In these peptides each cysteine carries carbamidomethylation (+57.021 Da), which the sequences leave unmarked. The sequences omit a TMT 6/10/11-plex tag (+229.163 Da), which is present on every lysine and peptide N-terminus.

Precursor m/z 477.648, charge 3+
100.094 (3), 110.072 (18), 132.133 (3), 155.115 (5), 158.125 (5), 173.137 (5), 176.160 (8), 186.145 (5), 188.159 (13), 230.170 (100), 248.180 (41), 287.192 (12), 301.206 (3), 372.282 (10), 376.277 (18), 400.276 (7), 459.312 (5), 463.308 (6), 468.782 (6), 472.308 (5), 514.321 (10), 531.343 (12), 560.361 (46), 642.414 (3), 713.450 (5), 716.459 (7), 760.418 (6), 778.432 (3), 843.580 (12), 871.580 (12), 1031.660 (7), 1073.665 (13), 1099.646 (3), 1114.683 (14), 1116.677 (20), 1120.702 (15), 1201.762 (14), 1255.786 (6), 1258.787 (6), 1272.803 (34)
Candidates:
1. GLNKPSK: high
Molecular formula: C56[13C]12H118N13[15N]3O16 | Share of listed intensity explained: 47% | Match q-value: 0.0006 | Protein: Microtubule-actin cross-linking factor 1, isoforms 6/7 (MACF1, O94854) | Protein's organism: Homo sapiens
Ions assigned: 376.277 is y(1), 463.308 is y(2), 560.361 is y(3), 459.312 is y(4)(2+), 1031.660 is y(5), 287.192 is b(1), 400.276 is b(2), 514.321 is b(3), 871.580 is b(4), 372.282 is a(2), 843.580 is a(4), 230.170 is whole tag

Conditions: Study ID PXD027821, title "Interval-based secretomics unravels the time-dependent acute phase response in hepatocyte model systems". Biological source: Homo sapiens. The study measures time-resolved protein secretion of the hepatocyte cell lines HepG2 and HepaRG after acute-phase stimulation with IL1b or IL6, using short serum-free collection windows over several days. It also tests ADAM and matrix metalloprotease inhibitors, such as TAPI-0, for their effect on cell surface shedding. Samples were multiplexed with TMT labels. Conditions of this sample: material: secretome (cell culture supernatant). The peptides come from proteins digested with trypsin. For these measurements the instrument was Q Exactive.